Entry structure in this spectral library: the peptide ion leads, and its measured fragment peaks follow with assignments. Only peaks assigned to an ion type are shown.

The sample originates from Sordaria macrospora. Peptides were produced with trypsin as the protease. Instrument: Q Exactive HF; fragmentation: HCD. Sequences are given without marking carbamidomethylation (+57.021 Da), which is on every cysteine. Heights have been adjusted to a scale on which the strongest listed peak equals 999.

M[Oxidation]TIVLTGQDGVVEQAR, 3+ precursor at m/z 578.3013
[
129.102|334 <internal-GV-CO>
157.097|479 <internal-GV>
158.093|88 <y1-NH3+>
175.119|905 <y1+>
185.092|394 <b2-CH4SO+>
186.088|90 <internal-GQ>
201.122|89 <internal-VE-CO>
215.139|81 <internal-TI>
229.119|101 <internal-VE>
249.090|277 <b2+>
298.177|71 <b3-CH4SO+>
362.175|139 <b3+>
374.215|244 <y3+>
461.238|146 <b4+>
503.261|517 <y4+>
574.322|78 <b5+>
602.326|999 <y5+>
758.417|163 <y7+>
873.438|294 <y8+>
]
Estimated probability: 0.99

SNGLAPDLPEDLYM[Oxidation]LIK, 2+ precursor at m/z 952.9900
[
136.075|49 <Imm-Y>
143.118|100 <internal-GL-CO>
147.113|36 <y1+>
171.113|114 <internal-GL>
172.072|43 <internal-NG>
185.055|40 <b2-NH3+>
185.092|47 <internal-PD-CO>
202.083|336 <b2+>
213.087|545 <internal-PD>
227.102|24 <internal-PE>
241.092|137 <b3-H2O+>
242.076|40 <b3-NH3+>
242.150|44 <internal-GLA>
259.104|999 <b3+>
260.195|35 <y2+>
284.124|128 <internal-APD>
285.157|95 <internal-NGL>
342.130|97 <internal-PED>
344.194|302 <a4+>
354.176|137 <b4-H2O+>
355.161|135 <b4-NH3+>
356.190|35 <internal-NGLA>
372.187|178 <b4+>
415.231|170 <a5+>
425.214|149 <b5-H2O+>
426.199|193 <b5-NH3+>
443.223|95 <b5+>
455.212|41 <internal-DLPE>
456.317|35 <y4-CH4SO+>
520.313|102 <y4+>
618.277|38 <internal-PEDLY>
667.292|107 <internal-PDLPED>
683.372|90 <y5+>
796.457|121 <y6+>
911.498|53 <y7+>
1040.537|36 <y8+>
1073.592|282 <y9-CH4SO+>
1137.586|659 <y9+>
1186.667|52 <y10-CH4SO+>
1250.656|146 <y10+>
1301.701|27 <y11-CH4SO+>
1365.680|83 <y11+>
1398.752|620 <y12-CH4SO+>
1444.727|30 <y12-H2O+>
1462.749|778 <y12+>
1533.771|137 <y13+>
]
Estimated probability: 0.98